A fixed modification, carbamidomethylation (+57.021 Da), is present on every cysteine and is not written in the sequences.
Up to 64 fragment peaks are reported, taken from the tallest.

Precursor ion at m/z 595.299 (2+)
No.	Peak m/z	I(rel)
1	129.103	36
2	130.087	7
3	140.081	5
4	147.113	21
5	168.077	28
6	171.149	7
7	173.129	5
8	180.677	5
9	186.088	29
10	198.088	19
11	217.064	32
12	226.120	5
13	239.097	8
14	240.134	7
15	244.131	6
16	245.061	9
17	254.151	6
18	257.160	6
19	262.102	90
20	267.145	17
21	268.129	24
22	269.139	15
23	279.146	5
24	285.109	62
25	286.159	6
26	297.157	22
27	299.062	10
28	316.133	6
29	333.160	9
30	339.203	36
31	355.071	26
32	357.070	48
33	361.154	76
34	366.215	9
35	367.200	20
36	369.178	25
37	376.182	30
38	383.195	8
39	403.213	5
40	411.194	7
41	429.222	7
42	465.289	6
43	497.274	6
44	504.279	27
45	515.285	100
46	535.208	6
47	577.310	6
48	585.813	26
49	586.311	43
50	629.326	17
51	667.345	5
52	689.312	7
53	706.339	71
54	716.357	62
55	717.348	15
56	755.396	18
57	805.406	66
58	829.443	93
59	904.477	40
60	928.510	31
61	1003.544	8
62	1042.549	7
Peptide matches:
#1 M[Oxidation]NVISNPGVDK - very strong
Modified residues: oxidation on M1
Formula: C49H84N14O18S
Monoisotopic mass: 1188.5809 Da
Intensity explained: 38%
Backbone bonds with an ion: 7 of 10
From protein: Alkyl hydroperoxide reductase AhpD (ahpD, Q578J2)
Residues: 105-115
Species: Brucella abortus
Stretches of unproven order: P7-D10
Annotation: y5 515.285 | y8 829.443 | b3 361.154 | y7 716.357 | y1-H2O 129.103 | y9 928.510 | internal-PGVD 369.178 | b3-CH4SO 297.157 | y1 147.113 | b2-CH4SO 198.088 | y6 629.326 | b2-NH3 245.061 | a3 333.160 | y10 1042.549 | y1-NH3 130.087 | internal-PGV 254.151 | y2-H2O 244.131 | y5-H2O 497.274

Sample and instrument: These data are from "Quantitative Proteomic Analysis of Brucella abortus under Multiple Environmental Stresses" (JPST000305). Sample origin: Brucella abortus. Sample details: strain: 104-M; material: cells. The proteins had been digested by trypsin. MS instrument: Q Exactive.